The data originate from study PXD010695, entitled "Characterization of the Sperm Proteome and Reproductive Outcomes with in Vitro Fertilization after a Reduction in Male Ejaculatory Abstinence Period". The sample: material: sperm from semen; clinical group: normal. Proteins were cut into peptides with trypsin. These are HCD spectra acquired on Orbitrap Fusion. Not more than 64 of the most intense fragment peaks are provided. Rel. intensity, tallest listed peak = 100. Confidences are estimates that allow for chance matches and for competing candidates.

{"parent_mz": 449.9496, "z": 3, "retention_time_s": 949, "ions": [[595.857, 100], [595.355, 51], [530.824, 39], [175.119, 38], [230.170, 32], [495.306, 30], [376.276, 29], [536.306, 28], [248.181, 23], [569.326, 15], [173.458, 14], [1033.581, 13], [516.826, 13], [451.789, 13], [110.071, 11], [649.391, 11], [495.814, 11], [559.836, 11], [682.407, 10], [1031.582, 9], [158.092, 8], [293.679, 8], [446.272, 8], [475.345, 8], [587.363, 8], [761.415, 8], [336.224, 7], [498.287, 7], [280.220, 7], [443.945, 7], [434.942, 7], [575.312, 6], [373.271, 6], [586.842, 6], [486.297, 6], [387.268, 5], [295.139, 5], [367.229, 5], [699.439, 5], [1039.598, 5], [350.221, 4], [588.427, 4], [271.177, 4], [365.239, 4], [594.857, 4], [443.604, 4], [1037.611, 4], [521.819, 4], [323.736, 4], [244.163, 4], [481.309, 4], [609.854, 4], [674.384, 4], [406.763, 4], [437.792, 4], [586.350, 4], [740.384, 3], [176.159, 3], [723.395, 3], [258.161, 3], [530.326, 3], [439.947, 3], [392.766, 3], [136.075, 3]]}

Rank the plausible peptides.
(tmt)-K(tmt)SVESALR
Estimated confidence: 0.99

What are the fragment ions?
158.09 y1-17; 175.12 y1; 230.17 tag ion; 271.18 y2-17; 387.27 b3^2+; 443.95 precursor-18^3+; 446.27 y4; 451.79 b4^2+; 486.30 b5-18^2+; 495.31 b5^2+; 521.82 b6-18^2+; 530.82 b6^2+; 575.31 y5; 587.36 b7^2+; 674.38 y6; 761.42 y7

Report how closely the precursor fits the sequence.
Taking 449.9502 as the calculated m/z, the error equals -1.3 ppm.

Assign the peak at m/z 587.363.
Peak at m/z 587.363, assigned b7^2+: the first 7 residues (KSVESAL), charge 2+.

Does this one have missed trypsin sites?
1, after K1.

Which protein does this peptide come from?
Rho-associated protein kinase 2 (ROCK2, O75116), residues 492 to 499.